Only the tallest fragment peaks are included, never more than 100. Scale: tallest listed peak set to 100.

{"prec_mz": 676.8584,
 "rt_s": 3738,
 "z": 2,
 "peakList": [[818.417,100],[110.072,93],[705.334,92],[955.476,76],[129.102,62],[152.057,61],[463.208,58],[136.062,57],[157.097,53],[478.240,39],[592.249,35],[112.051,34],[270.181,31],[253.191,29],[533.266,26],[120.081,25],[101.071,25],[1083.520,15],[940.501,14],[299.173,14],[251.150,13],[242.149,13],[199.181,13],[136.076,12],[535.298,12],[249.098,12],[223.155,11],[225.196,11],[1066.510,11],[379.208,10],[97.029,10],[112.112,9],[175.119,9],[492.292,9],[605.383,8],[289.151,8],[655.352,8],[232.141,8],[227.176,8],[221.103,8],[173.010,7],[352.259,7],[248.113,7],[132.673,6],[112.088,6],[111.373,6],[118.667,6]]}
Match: (carb)-LLQHLLEAC(cam)GR (confidence 99%)
Molecular formula: C57H97N19O17S; Bonds covered: 9 of 10; Precursor neutral mass: 1351.702 Da
Identified fragments: 101.07 = Q immonium, 110.07 = H immonium, 112.09 = R-NH3 immonium, 129.10 = a1, 157.10 = b1, 175.12 = y1, 199.18 = internal-LL-CO, 223.16 = internal-HL-CO, 227.18 = internal-LL, 232.14 = y2, 242.15 = internal-LQ, 251.15 = internal-HL, 270.18 = b2, 379.21 = internal-LQH, 463.21 = y4, 478.24 = y8 2+, 492.29 = internal-LQHL, 533.27 = y9-H2O 2+, 535.30 = b4, 592.25 = y5, 705.33 = y6, 818.42 = y7, 955.48 = y8, 1066.51 = y9-NH3

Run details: Derived from Homo sapiens. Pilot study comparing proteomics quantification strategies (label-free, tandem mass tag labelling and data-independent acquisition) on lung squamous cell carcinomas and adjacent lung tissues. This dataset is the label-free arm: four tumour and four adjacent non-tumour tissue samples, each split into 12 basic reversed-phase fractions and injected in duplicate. Enzyme: trypsin. Fragmentation was carried out by HCD.